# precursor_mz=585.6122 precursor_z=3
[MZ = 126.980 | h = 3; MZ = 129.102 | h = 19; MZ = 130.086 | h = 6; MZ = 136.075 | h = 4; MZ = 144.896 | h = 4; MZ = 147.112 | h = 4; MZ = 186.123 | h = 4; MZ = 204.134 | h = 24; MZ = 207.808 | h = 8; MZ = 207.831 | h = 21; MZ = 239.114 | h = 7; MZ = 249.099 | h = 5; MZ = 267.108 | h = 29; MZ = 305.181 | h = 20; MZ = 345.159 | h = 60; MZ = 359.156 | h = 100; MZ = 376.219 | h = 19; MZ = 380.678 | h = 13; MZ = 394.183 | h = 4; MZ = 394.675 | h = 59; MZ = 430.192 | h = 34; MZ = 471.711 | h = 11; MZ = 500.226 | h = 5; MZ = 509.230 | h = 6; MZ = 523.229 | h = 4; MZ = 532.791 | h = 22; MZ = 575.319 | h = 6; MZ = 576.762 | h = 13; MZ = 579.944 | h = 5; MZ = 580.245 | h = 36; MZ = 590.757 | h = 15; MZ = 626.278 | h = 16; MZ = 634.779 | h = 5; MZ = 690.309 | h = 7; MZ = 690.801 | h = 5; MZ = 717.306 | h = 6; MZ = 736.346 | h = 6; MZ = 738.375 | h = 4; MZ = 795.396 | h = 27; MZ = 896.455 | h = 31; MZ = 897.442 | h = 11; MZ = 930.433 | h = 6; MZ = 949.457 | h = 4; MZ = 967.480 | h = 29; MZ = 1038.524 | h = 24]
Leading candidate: HEQGAGHAATGYAQATGK
Reliability: 99%
Alternatives: none in contention
Chemical formula: C73H111N25O26; Calculated monoisotopic mass: 1753.8132 Da; Mass error: +0.9 ppm; Intensity explained: 76%; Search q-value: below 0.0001; From protein: Acetolactate synthase (RAM_08560, A0A9R0NT73); Protein positions: 49-66; Stretches of unproven order: H1-E2, Q3-A5
Assigned peaks: 147.112: y1+, 204.134: y2+, 305.181: y3+, 376.219: y4+, 575.319: y6+, 738.375: y7+, 795.396: y8+, 896.455: y9+, 967.480: y10+, 1038.524: y11+, 267.108: b2+, 523.229: b5+, 580.245: b6+, 717.306: b7+, 359.156: b7++, 394.675: b8++, 430.192: b9++, 509.230: b11++, 590.757: b12++, 626.278: b13++, 690.309: b14++, 129.102: y1-H2O+, 130.086: y1-NH3+, 186.123: y2-H2O+, 736.346: y16-NH3++, 249.099: b2-H2O+, 471.711: b10-H2O++, 500.226: b11-H2O++, 239.114: a2+, 579.944: precursor-NH3+++, 136.075: immonium Y

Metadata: Sample origin: Amycolatopsis mediterranei S699. Experimental condition: material: cells. Cleavage enzyme: trypsin. Acquired on Q Exactive.